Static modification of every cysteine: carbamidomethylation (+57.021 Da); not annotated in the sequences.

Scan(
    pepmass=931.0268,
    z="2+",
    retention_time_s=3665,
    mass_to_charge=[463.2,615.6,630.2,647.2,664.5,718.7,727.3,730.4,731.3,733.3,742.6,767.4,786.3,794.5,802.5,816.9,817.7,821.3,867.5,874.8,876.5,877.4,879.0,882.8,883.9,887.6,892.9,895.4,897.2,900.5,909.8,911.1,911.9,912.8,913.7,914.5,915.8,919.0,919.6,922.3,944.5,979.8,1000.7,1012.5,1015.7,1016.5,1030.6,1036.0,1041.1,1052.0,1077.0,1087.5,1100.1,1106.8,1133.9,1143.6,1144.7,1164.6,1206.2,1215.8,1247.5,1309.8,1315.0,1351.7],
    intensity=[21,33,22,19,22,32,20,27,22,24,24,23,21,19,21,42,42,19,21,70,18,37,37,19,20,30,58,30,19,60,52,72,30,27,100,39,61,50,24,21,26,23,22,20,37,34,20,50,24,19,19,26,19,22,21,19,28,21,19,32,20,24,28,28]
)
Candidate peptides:
1. IPSVLHAQGLDDIVVER: 0.99
Modified residues: none
Formula: C82H137N23O26
Monoisotopic mass: 1860.0105 Da
Precursor mass error: +15.3 ppm
Matched peaks: 615.6 -> y(5)+; 718.7 -> b(7)+; 730.4 -> y(6)+; 733.3 -> y(13)++; 874.8 -> y(16)++; 922.3 -> precursor-H2O++; 1015.7 -> y(9)+; 1143.6 -> y(10)+; 1351.7 -> y(12)+

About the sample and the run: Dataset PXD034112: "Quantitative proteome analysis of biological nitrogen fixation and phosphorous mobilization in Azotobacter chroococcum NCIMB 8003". The protease here was trypsin. Spectra were acquired by CID fragmentation; the instrument was Orbitrap Fusion. Expect fragment mass errors of up to 0.5 m/z.